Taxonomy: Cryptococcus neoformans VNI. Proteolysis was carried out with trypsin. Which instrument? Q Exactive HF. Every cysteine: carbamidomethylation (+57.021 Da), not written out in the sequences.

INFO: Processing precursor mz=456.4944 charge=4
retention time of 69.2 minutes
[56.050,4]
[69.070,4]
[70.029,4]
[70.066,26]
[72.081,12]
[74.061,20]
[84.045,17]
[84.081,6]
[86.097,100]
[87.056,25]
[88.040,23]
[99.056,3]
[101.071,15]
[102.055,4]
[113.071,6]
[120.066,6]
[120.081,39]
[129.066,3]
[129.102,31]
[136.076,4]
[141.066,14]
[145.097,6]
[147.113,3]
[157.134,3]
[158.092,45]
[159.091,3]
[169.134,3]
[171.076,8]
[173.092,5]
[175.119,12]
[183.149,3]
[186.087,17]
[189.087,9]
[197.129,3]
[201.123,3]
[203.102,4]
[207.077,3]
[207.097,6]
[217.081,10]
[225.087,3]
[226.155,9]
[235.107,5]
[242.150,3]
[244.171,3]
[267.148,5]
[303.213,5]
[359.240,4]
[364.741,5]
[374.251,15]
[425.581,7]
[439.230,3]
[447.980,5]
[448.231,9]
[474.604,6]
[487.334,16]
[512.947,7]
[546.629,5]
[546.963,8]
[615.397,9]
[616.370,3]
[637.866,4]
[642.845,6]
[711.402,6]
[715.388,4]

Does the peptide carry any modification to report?
None.

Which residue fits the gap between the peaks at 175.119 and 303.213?
Gap 128.094: lysine (K), residue mass 128.095.

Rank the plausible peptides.
NATDFDRFQIQLAKR (prob. 0.99)

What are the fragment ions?
m/z 74.06: Imm-T
m/z 84.05: Imm-Q-NH3
m/z 84.08: Imm-K-NH3
m/z 86.10: Imm-L/I
m/z 87.06: a1
m/z 88.04: Imm-D
m/z 101.07: Imm-Q
m/z 120.08: Imm-F
m/z 145.10: AT-CO internal
m/z 158.09: a2
m/z 173.09: AT internal
m/z 175.12: y1
m/z 186.09: b2
m/z 189.09: TD-CO internal
m/z 217.08: TD internal
m/z 242.15: QI internal
m/z 244.17: y4^2+
m/z 303.21: y2
m/z 364.74: y6^2+
m/z 374.25: y3
m/z 425.58: y10^3+
m/z 474.60: y11^3+
m/z 487.33: y4
m/z 512.95: y12^3+
m/z 546.63: y13^3+
m/z 546.96: y13^3+ 13C
m/z 615.40: y5
m/z 637.87: y10^2+
m/z 711.40: y11^2+